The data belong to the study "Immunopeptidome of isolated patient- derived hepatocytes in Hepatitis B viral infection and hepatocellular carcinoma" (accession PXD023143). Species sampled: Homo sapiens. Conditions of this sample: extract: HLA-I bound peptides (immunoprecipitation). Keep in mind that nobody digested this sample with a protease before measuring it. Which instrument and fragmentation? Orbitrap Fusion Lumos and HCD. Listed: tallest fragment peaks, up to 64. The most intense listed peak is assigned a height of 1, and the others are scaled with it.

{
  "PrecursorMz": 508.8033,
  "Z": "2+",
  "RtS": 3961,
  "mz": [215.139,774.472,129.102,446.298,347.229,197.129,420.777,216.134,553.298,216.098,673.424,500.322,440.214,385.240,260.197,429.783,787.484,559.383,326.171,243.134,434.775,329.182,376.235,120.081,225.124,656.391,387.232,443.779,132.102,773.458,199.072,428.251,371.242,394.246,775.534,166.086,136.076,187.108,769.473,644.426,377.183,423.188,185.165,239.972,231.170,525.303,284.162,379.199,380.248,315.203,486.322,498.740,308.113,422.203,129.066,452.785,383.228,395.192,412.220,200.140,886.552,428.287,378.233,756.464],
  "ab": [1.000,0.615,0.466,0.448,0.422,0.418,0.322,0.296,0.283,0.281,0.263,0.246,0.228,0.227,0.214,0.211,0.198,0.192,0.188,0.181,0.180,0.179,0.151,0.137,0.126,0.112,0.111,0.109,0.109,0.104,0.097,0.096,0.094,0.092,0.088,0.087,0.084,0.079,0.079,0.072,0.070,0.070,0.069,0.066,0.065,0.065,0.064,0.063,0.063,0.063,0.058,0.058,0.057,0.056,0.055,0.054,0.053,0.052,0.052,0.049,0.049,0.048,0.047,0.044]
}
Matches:
1. EITNIVSKL (99%)
Error: +0.7 ppm
Explained intensity: 52%
Backbone bonds with an ion: 7 of 8
Precursor neutral mass: 1015.592 Da
Order not shown by the fragments: E1-I2
Annotated peaks:
ion	m/z
y1	132.102
internal-VS	187.108
a2	215.139
internal-TN	216.098
internal-SK	216.134
b2-H2O	225.124
b2	243.134
y2	260.197
internal-VSK	315.203
b3-H2O	326.171
internal-ITN	329.182
y3	347.229
internal-TNIV	428.251
y4-H2O	428.287
b4-H2O	440.214
y4	446.298
b5-H2O	553.298
y5	559.383
y6	673.424
y7-H2O	756.464
y7	774.472